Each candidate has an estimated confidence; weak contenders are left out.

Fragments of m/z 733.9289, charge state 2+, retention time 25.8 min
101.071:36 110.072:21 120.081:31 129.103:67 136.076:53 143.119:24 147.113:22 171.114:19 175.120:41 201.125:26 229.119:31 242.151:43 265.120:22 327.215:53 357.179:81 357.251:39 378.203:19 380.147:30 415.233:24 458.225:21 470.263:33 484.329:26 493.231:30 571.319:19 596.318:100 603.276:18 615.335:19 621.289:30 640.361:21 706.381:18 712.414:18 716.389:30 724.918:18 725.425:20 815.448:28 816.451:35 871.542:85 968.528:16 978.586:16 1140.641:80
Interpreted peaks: 175.120 -> y1, 871.542 -> y9, 1140.641 -> y12, 171.114 -> b2, 327.215 -> b3, 596.318 -> b6, 978.586 -> b10, 571.319 -> y6-NH3, 640.361 -> y13-NH3++, 143.119 -> a2, 724.918 -> p-H2O++, 357.179 -> int. GDIA, 725.425 -> p-H2O++ isotope
Rank 1: GIRPGDIAVVVGTGR [good, 90%]
Modifications: none
Formula: C63H111N21O19
Theoretical neutral mass: 1465.8365 Da
Cleavages seen: 5 of 14
Species: Nitratidesulfovibrio vulgaris
Neutral mass: 1465.843 Da
Order taken from the database: G1-I2, P4-D6, I7-V10, V11-G14

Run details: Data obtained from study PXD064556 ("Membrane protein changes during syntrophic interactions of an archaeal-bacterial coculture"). The study's record names Nitratidesulfovibrio vulgaris str. Hildenborough and Methanococcus maripaludis S2. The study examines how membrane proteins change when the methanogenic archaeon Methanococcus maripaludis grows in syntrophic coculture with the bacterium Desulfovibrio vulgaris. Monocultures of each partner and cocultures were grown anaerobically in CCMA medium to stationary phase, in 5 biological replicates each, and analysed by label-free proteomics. Conditions of this sample: material: whole cells; medium: CCMA medium, anaerobic, 37 °C; time: stationary phase. Digestion was done with trypsin. Measured on Orbitrap Exploris 480 (HCD).